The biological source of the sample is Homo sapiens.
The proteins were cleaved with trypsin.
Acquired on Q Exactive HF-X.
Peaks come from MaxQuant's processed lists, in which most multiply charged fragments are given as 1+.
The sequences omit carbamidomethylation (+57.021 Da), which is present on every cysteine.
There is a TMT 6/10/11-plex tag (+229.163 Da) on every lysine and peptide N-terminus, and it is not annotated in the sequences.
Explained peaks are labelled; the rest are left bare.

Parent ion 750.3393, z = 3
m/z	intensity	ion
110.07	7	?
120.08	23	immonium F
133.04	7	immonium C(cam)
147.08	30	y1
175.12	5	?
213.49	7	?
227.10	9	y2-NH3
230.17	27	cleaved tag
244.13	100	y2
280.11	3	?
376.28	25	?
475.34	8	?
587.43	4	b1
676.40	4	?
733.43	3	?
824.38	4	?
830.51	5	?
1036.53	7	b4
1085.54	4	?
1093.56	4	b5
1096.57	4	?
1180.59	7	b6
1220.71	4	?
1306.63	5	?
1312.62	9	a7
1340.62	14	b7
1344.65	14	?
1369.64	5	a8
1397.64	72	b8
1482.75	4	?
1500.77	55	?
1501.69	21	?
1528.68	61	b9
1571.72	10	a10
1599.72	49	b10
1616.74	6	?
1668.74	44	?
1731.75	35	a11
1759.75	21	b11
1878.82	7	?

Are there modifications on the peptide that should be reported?
No modifications to list.

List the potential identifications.
1) KCCEGSCGMACFVPQ, 99%

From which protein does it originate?
Elafin (PI3, P19957), residues 103 to 117.